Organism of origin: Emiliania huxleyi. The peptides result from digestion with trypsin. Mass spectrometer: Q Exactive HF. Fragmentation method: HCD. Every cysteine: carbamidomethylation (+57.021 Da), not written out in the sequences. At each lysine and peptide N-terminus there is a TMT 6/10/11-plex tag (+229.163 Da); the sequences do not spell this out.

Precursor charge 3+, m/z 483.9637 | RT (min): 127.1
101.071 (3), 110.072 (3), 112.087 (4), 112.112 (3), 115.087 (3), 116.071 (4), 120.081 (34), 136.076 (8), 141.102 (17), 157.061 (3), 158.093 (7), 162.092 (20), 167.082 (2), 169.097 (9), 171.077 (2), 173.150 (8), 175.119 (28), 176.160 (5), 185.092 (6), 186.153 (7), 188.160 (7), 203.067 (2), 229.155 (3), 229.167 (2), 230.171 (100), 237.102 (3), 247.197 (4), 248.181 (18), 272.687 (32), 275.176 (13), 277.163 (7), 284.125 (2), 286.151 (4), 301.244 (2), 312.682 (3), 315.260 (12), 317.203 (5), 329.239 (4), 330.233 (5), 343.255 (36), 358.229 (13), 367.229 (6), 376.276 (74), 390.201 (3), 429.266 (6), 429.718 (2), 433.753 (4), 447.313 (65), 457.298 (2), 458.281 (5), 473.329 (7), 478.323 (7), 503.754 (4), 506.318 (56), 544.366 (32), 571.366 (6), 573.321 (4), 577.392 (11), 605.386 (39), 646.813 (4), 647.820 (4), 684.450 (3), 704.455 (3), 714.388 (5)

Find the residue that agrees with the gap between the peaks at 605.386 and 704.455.
Observed difference: 99.069. Matching residue: valine (V). Residue mass: 99.068.

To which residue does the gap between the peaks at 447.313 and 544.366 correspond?
gap=97.053; residue=proline (P); residue mass=97.053

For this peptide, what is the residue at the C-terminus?
K, lysine.

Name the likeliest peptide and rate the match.
LYVVSDPAK
Certainty: very strong, 99%

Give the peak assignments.
immonium Y 136.08, int. PA-CO 141.10, int. PA 169.10, int. SD 203.07, tag ion 230.17, y3++ 272.69, int. DPA 284.13, a1 315.26, b1 343.26, y1 376.28, y2 447.31, a2 478.32, b2 506.32, y3 544.37, a3 577.39, b3 605.39, b4 704.46